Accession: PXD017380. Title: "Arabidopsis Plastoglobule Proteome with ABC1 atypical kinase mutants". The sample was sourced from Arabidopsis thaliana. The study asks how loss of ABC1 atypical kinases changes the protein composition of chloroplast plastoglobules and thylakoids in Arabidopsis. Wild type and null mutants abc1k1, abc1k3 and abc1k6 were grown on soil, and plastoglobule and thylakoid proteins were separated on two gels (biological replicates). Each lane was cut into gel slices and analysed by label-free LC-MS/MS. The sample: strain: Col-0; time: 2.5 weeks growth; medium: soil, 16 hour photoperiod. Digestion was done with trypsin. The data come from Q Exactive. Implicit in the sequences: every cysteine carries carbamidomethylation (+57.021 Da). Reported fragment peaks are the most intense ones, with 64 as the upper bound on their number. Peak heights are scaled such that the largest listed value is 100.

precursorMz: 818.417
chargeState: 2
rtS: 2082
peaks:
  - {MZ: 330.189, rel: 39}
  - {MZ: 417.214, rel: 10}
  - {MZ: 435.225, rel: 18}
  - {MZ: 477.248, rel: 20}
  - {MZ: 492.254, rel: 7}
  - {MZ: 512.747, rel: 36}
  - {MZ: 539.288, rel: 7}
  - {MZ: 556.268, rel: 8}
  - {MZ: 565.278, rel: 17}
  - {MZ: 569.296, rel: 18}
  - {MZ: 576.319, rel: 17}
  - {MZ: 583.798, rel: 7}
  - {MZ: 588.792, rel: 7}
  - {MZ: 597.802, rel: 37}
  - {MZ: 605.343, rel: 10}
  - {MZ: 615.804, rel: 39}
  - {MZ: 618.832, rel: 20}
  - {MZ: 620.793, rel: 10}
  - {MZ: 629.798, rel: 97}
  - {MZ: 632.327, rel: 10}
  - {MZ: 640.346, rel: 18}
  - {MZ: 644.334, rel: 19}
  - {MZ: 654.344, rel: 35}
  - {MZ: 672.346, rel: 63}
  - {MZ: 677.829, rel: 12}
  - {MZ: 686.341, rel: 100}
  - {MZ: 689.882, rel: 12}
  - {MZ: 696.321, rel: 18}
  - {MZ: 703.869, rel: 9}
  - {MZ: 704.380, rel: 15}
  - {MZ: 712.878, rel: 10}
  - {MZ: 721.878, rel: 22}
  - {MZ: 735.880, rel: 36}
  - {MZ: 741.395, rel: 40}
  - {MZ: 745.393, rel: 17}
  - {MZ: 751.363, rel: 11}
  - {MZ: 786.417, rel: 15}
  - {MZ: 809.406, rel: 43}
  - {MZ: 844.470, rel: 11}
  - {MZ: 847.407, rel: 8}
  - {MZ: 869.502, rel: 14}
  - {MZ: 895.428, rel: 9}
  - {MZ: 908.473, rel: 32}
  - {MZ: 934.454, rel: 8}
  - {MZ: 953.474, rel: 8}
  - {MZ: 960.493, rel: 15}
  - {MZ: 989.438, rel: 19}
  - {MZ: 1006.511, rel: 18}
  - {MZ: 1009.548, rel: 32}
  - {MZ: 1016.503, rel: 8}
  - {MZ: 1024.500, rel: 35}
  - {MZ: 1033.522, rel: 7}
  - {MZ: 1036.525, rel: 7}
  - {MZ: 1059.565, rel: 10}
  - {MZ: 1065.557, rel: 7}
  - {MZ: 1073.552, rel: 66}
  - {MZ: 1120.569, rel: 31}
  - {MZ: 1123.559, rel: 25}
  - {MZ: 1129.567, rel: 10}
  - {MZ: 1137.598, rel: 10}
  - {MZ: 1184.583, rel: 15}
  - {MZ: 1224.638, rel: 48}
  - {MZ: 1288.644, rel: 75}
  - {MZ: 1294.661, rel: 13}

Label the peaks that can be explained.
- y5, 644.334
- y6, 741.395
- y7, 869.502
- y9, 1073.552
- y11, 1288.644
- b4, 435.225
- b8, 895.428
- b10, 1129.567
- b10 2+, 565.278
- b11 2+, 629.798
- b12 2+, 686.341
- b13 2+, 735.880
- y9-CH4SO, 1009.548
- y10-NH3, 1184.583
- y11-CH4SO, 1224.638
- b4-H2O, 417.214
- b10-CH4SO, 1065.557
- b10-H2O 2+, 556.268
- b11-H2O 2+, 620.793
- b12-NH3 2+, 677.829
- precursor-CH4SO 2+, 786.417
- precursor-H2O 2+, 809.406
- int(PHEL), 477.248
- int(KPHE), 492.254
- int(PHELV), 576.319

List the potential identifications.
FSLSQGM(+15.99)KPHELVF
Reliability: firm

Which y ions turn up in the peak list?
y5, y6, y7, y9 and y11.

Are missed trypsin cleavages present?
No, none.